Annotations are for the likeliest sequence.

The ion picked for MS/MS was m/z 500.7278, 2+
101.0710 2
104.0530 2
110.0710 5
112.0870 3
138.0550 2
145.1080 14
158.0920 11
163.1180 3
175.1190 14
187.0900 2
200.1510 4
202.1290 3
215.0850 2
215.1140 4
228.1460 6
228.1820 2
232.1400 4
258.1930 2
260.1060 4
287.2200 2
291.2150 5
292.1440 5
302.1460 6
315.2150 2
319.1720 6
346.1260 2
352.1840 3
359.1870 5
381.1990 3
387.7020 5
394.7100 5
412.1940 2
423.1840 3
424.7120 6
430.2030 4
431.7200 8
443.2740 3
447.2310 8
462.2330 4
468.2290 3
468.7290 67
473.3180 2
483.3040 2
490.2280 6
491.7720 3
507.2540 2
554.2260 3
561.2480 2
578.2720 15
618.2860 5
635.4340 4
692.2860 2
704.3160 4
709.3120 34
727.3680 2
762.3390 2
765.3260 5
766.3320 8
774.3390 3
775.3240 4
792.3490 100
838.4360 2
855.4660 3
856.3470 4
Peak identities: Imm-Q = 101.0710 | Imm-M = 104.0530 | Imm-R-NH3 = 112.0870 | whole tag = 145.1080 | y1-NH3 = 158.0920 | y1 = 175.1190 | y2-NH3 = 215.1140 | y2 = 232.1400 | b1 = 292.1440 | y3-NH3 = 302.1460 | y3 = 319.1720 | b2-CH4SO = 359.1870 | b2 = 423.1840 | y4-NH3 = 430.2030 | y4 = 447.2310 | prec-CH4SO++ = 468.7290 | b3-CH4SO = 490.2280 | b3 = 554.2260 | y5-NH3 = 561.2480 | y5 = 578.2720 | b4-CH4SO = 618.2860 | y6-NH3 = 692.2860 | y6 = 709.3120 | b6-CH4SO = 762.3390
Peptide call: [iTRAQ4plex]-M[Oxidation]MMQSGR - almost certain, 99%
Molecular formula: C35[13C]3H69N12[15N]O12S3
Matched intensity: 49%
Cleavages seen: 6 of 6
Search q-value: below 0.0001
Observed mass: 999.441 Da
Order taken from the database: none

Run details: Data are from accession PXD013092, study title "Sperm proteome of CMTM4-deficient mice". Species of origin: Mus musculus. Sample details: material: sperm; itraq mix: Cmtm4 knockout and wild type. Proteolysis: trypsin. Acquisition instrument: Q Exactive.